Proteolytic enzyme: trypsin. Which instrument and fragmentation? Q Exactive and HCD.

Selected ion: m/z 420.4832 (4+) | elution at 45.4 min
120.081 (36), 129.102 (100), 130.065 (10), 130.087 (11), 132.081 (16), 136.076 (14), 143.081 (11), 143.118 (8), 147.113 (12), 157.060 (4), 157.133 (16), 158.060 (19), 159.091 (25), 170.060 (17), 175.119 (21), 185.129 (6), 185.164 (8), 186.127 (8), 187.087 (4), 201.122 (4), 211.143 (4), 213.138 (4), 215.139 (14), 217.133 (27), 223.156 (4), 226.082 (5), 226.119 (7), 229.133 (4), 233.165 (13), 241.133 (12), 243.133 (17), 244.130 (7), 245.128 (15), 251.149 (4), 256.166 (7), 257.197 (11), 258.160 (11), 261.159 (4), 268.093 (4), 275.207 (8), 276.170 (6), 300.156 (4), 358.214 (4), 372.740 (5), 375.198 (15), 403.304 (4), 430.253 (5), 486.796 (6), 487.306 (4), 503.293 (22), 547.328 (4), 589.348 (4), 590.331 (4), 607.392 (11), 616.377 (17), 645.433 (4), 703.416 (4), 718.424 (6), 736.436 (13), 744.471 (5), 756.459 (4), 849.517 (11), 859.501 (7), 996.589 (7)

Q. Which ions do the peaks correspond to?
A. {"120.08": "immonium F", "129.10": "y1-H2O", "130.09": "y1-NH3", "143.08": "b2", "147.11": "y1", "256.17": "b3", "257.20": "y2-H2O", "275.21": "y2", "300.16": "LEG internal", "358.21": "PFL internal", "403.30": "y3", "547.33": "y9 2+", "607.39": "y5", "718.42": "y6-H2O", "736.44": "y6", "849.52": "y7", "996.59": "y8"}

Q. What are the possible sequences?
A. AAIENSPFLEGFKKK
P(correct): 0.99

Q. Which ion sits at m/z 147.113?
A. Assignment for m/z 147.113: y1, i.e. the last residue (K), charge 1+.